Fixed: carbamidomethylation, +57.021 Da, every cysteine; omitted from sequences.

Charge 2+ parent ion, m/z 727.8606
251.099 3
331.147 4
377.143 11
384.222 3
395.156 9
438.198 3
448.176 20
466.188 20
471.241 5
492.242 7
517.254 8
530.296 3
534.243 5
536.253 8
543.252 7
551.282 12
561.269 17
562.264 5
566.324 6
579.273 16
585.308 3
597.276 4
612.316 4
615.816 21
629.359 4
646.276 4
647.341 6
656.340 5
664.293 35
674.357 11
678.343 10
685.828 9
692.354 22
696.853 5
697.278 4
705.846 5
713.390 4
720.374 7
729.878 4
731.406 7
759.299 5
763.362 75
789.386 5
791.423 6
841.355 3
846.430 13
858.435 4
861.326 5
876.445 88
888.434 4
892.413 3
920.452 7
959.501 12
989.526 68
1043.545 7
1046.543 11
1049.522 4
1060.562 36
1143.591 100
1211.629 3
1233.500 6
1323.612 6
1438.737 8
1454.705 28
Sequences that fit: {"SGSYALLVEEMQK": "99%"}
Modified residues: none
Monoisotopic mass: 1453.7123 Da
Precursor error: -3.9 ppm
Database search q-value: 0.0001
Organism: Periconia digitata
Precursor neutral mass: 1453.707 Da
Residues whose order the peaks leave open: S1-S3, E9-K13
Fragment matches:
  664.29 y5
  763.36 y6
  876.45 y7
  989.53 y8
  1060.56 y9
  612.32 y10^2+
  395.16 b4
  466.19 b5
  579.27 b6
  692.35 b7
  791.42 b8
  646.28 y5-H2O
  858.44 y7-H2O
  1043.55 y9-NH3
  377.14 b4-H2O
  448.18 b5-H2O
  561.27 b6-H2O
  438.20 a5
  551.28 a6
  1454.71 precursor
  251.10 int(SY)
  471.24 int(LVEE)

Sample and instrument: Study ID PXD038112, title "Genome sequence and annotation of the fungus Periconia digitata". Source species: Periconia digitata. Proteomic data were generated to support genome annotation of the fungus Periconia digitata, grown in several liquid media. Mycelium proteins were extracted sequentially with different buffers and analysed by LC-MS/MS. Recorded for this sample: strain: Y3 (CNCM I-4278); material: mycelium. Proteins were subjected to digestion with trypsin. Instrument | timsTOF Pro.